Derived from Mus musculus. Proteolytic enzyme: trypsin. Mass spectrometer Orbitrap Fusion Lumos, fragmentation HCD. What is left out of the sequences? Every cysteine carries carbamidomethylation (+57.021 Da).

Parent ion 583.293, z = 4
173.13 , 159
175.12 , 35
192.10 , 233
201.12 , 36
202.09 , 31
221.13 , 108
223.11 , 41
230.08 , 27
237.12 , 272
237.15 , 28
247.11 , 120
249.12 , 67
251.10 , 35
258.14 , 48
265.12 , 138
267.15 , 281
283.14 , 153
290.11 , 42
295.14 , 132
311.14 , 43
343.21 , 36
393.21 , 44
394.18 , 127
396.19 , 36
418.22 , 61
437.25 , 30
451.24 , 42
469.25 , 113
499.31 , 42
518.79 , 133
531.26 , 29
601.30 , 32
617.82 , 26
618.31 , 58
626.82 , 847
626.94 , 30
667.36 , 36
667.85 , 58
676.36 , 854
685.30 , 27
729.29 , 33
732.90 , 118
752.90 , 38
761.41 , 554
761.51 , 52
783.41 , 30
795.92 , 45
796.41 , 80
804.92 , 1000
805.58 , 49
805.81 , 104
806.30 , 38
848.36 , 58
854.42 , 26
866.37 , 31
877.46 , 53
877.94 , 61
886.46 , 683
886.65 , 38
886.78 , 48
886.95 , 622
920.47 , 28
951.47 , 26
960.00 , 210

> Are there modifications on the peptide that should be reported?
None.

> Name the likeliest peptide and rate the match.
- YTFFYSGIVSEVHATERPAR: secure, 99%

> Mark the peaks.
175.12 -> y1 | 343.21 -> y3 | 499.31 -> y4 | 469.25 -> y8(2+) | 518.79 -> y9(2+) | 626.82 -> y11(2+) | 418.22 -> y11(3+) | 676.36 -> y12(2+) | 451.24 -> y12(3+) | 732.90 -> y13(2+) | 761.41 -> y14(2+) | 804.92 -> y15(2+) | 886.46 -> y16(2+) | 960.00 -> y17(2+) | 265.12 -> b2 | 866.37 -> b7 | 783.41 -> y7-NH3 | 920.47 -> y8-NH3 | 617.82 -> y11-H2O(2+) | 618.31 -> y11-NH3(2+) | 667.36 -> y12-H2O(2+) | 667.85 -> y12-NH3(2+) | 752.90 -> y14-NH3(2+) | 795.92 -> y15-H2O(2+) | 796.41 -> y15-NH3(2+) | 877.46 -> y16-H2O(2+) | 877.94 -> y16-NH3(2+) | 951.47 -> y17-NH3(2+) | 247.11 -> b2-H2O | 394.18 -> b3-H2O | 848.36 -> b7-H2O | 237.12 -> a2 | 221.13 -> int(TF-CO) | 223.11 -> int(YS-CO) | 249.12 -> int(TF) | 251.10 -> int(YS) | 258.14 -> int(SGI) | 267.15 -> int(FF-CO) | 283.14 -> int(FY-CO) | 295.14 -> int(FF) | 311.14 -> int(FY)